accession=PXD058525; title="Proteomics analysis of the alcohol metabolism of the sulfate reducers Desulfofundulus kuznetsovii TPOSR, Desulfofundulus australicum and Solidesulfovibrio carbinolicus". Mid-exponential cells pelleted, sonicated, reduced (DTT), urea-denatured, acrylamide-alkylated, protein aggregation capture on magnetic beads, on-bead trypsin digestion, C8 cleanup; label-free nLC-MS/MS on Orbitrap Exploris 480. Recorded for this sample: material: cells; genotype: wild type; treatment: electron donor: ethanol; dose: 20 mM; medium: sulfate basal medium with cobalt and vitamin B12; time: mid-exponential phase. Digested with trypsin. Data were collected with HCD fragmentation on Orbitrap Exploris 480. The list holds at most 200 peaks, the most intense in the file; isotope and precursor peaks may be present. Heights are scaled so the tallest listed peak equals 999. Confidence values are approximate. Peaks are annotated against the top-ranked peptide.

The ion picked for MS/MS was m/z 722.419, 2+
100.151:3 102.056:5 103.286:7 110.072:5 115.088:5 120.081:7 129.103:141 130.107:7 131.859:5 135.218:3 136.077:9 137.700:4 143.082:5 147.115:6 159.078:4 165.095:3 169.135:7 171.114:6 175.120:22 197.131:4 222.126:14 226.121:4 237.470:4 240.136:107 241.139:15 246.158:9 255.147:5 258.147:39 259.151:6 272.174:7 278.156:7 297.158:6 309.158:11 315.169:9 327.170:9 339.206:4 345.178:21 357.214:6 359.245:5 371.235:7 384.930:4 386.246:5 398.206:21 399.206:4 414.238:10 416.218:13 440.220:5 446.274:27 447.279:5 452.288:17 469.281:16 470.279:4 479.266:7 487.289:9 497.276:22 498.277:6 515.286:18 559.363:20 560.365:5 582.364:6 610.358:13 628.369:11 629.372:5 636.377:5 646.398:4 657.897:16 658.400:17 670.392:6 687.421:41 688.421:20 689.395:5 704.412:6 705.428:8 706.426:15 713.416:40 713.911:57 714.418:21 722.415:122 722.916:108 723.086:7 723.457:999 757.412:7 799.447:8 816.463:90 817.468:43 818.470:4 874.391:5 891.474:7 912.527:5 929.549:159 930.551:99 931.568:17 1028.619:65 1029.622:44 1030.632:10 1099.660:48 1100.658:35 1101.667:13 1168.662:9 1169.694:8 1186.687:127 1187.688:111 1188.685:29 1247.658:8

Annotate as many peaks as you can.
- y(1), 175.12
- y(2), 246.16
- y(3), 359.25
- y(4), 446.27
- y(5), 559.36
- y(6), 687.42
- y(7), 816.46
- y(8), 929.55
- y(9), 1028.62
- y(10), 1099.66
- y(11), 1186.69
- y(12)^2+, 657.90
- b(2), 258.15
- b(3), 345.18
- b(4), 416.22
- b(5), 515.29
- b(6), 628.37
- b(7), 757.41
- y(6)-NH3, 670.39
- y(8)-NH3, 912.53
- b(2)-H2O, 240.14
- b(3)-H2O, 327.17
- b(4)-H2O, 398.21
- b(5)-H2O, 497.28
- b(6)-H2O, 610.36
- a(1), 102.06
- a(5), 487.29
- p-H2O^2+, 713.42
- p-NH3^2+, 713.91
- p^2+, 722.42
- int SA, 159.08
- int AV, 171.11
- int SAVL, 371.24
- int KSAV, 386.25
- b(2)-H2O 13C, 241.14
- b(2) 13C, 259.15
- b(4)-H2O 13C, 399.21
- y(4) 13C, 447.28
- b(5)-H2O 13C, 498.28
- y(5) 13C, 560.37
- b(6) 13C, 629.37
- y(12)^2+ 13C, 658.40
- y(6) 13C, 688.42
- p-NH3^2+ 13C, 714.42
- p^2+ 13C, 722.92
- y(7) 13C, 817.47
- y(7) 13C2, 818.47
- y(8) 13C, 930.55
- y(9) 13C, 1029.62
- y(9) 13C2, 1030.63
- y(10) 13C, 1100.66
- y(10) 13C2, 1101.67
- y(11) 13C, 1187.69
- y(11) 13C2, 1188.69

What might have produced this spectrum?
EKSAVLEQLSLAR
Certainty: 0.99

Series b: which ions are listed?
b2, b3, b4, b5, b6 and b7.

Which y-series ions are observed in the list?
y1, y2, y3, y4, y5, y6, y7, y8, y9, y10, y11 and y12.